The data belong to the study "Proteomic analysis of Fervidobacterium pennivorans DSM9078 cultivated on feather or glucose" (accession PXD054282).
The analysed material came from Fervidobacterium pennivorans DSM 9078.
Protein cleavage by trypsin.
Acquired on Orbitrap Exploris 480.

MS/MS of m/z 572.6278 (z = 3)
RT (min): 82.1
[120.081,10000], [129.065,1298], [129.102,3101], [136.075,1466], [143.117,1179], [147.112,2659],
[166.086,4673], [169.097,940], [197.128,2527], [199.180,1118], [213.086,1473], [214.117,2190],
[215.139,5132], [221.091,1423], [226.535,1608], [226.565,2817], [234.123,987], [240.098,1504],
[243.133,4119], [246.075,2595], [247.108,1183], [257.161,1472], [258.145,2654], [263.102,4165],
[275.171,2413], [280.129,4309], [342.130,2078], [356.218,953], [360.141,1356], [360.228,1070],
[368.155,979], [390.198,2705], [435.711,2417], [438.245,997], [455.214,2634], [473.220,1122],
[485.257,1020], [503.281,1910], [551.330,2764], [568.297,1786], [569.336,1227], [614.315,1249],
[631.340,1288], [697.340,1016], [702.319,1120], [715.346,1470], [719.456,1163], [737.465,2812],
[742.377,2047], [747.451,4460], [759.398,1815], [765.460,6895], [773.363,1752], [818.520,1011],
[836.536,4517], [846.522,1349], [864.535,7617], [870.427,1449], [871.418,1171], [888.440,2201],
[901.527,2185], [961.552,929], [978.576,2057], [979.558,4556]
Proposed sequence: ETELLEIEQQLDQK 99%
PTMs: none
Molecular formula: C73H122N18O29
Calculated monoisotopic mass: 1714.8625 Da
Matched intensity: 29%
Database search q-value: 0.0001
Protein: Lon protease (lon, H9UA14)
Species: Fervidobacterium pennivorans
Observed mass: 1714.862 Da
Residues whose order the peaks leave open: E1-E3, L5-E6
Marked peaks: 129.10 = y1-H2O; 147.11 = y1; 213.09 = b2-H2O; 257.16 = y2-H2O; 258.15 = y2-NH3; 275.17 = y2; 342.13 = b3-H2O; 356.22 = internal ELL; 360.14 = b3; 390.20 = y3; 455.21 = b4-H2O; 473.22 = b4; 485.26 = internal ELLE; 503.28 = y4; 568.30 = b5-H2O; 614.32 = y5-NH3; 631.34 = y5; 697.34 = b6-H2O; 715.35 = b6; 742.38 = y6-NH3; 759.40 = y6; 870.43 = y7-H2O; 871.42 = y7-NH3; 888.44 = y7